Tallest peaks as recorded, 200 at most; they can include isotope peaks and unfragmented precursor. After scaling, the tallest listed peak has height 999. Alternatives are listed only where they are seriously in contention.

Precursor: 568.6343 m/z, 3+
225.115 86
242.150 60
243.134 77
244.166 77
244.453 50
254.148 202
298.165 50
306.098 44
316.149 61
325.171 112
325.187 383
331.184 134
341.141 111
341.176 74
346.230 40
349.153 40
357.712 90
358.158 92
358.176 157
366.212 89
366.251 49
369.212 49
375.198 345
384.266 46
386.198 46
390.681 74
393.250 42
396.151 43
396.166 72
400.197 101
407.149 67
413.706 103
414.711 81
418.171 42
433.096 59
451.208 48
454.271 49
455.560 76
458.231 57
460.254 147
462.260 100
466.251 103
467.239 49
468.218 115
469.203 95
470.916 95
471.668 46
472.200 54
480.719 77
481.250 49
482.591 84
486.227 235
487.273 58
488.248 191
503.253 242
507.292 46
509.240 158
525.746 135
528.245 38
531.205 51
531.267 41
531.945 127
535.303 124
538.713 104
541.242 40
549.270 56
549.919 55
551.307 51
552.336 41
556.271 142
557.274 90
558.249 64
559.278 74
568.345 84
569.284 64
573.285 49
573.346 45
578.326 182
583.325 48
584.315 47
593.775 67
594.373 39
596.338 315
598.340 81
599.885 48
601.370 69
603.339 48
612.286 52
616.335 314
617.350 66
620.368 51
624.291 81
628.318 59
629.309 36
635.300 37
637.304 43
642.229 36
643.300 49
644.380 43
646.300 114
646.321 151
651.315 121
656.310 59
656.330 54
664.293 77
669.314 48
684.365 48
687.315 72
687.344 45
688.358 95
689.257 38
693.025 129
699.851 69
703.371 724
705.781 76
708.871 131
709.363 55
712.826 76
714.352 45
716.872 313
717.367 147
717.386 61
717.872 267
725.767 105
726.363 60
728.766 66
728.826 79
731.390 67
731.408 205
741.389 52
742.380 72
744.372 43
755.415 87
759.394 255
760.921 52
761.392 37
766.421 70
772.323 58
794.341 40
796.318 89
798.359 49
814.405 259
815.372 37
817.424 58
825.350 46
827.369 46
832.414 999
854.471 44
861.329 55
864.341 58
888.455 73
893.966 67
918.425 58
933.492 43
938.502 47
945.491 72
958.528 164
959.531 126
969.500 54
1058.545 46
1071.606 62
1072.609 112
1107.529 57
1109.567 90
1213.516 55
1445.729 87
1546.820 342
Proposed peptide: ASLPINYIESLQNNK
Confidence in the match: near certain
Modified residues: none | Elemental formula: C75H122N20O25 | Bond coverage: 9 of 14 | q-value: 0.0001 | From protein: GPI transamidase component GPI17 (GPI17, Q04080) | Protein's organism: Saccharomyces cerevisiae | Measured neutral mass: 1702.881 Da | Order not fixed by the main ion series: A1-L3, I5-N6, N13-K15
Annotated peaks: 832.414 y7, 703.371 y6, 325.187 internal PIN, 375.198 y3, 596.338 b6, 616.335 y5, 716.872 y12^2, 814.405 y7-18, 759.394 b7, 503.253 y4, 486.227 y4-17, 731.408 a7, 254.148 b3-18, 488.248 internal PINY, 578.326 b6-18, 358.176 y3-17, 717.367 y12^2 M+1, 568.345 a6, 244.166 a3, 742.380 b7-17, 945.491 y8, 741.389 b7-18, 369.212 b4, 854.471 b8-18, 815.372 y7-17

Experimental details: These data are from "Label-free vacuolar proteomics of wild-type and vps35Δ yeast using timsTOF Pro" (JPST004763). Taxon: Saccharomyces cerevisiae. Vacuoles were isolated from wild-type and vps35 deletion Saccharomyces cerevisiae grown to stationary phase and analysed by label-free proteomics. The aim was to identify retromer cargoes that accumulate in vacuoles when the retromer subunit Vps35 is missing. Experimental condition: strain: BY4741; material: isolated vacuoles; genotype: vps35 deletion; time: stationary phase. The protease used was trypsin. Data were collected on timsTOF Pro.